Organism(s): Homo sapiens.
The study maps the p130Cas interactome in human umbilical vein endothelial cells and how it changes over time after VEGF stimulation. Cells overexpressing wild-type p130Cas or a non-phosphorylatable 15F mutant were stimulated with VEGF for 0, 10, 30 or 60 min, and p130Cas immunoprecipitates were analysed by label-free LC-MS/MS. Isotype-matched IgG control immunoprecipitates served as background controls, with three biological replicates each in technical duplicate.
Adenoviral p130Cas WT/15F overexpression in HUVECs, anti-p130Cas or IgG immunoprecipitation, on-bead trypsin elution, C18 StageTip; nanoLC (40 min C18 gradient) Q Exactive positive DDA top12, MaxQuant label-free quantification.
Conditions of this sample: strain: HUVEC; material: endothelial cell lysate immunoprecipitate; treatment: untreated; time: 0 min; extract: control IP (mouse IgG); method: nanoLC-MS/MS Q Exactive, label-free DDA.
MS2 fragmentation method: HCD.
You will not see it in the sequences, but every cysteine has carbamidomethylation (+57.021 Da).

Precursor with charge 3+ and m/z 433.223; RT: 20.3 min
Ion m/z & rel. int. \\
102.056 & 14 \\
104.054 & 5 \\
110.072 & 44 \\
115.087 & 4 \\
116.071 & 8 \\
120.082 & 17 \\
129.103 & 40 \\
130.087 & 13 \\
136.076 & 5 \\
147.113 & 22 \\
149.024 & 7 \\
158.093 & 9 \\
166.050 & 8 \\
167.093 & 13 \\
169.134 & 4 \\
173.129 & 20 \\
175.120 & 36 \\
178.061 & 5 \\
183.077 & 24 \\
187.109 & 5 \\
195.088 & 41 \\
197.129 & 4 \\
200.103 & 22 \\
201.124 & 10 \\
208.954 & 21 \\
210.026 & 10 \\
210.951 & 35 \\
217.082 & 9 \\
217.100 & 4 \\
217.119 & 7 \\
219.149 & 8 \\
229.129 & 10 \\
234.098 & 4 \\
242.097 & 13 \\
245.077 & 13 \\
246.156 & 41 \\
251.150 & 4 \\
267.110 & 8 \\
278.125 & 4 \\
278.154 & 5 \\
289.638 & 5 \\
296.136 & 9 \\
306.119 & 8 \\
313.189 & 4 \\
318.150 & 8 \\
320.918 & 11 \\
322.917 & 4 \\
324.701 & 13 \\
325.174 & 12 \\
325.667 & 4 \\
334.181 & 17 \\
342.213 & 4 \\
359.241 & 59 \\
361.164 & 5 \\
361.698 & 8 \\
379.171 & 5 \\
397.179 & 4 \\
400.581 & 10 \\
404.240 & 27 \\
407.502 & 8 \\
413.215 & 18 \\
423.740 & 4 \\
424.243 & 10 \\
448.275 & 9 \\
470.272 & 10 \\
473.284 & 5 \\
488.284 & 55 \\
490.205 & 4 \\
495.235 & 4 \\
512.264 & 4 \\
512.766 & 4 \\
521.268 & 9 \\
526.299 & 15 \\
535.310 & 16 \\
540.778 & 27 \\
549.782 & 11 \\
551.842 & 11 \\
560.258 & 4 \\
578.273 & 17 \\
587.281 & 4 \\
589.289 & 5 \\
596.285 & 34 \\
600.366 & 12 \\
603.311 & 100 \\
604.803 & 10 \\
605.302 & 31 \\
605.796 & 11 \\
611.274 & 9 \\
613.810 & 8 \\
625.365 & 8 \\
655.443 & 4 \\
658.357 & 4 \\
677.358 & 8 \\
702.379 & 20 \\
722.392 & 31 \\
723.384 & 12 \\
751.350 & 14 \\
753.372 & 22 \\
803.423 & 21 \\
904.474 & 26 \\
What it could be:
1) AQGHTTVDELAR (confidence 99%)
Formula: C53H88N18O20; Explained intensity: 55%; Protein match: Plectin (PLEC, Q15149); Residues: 2810-2821; Residues the ladder does not order: none
Matched peaks: 175.12 y(1) +R, 246.16 y(2) +A, 359.24 y(3) +L, 488.28 y(4) +E, 603.31 y(5) +D, 702.38 y(6) +V, 803.42 y(7) +T, 904.47 y(8) +T, 521.27 y(9)^2+ +H, 549.78 y(10)^2+ +G, 613.81 y(11)^2+ +Q, 200.10 b(2) +AQ, 495.24 b(5) +GHT, 596.29 b(6) +T, 158.09 y(1)-NH3, 342.21 y(3)-NH3, 470.27 y(4)-H2O, 512.26 y(9)-H2O^2+, 540.78 y(10)-H2O^2+, 604.80 y(11)-H2O^2+, 605.30 y(11)-NH3^2+, 183.08 b(2)-NH3, 578.27 b(6)-H2O, 289.64 b(6)-H2O^2+, 397.18 b(8)-NH3^2+, 229.13 a(3), 167.09 GH-CO internal, 173.13 TV-CO internal, 195.09 GH internal, 201.12 TV internal, 217.08 DE-CO internal, 245.08 DE internal, 278.13 GHT-H2O internal, 296.14 GHT internal, 102.06 Imm-E, 110.07 Imm-H, 512.77 y(9)-H2O^2+ isotope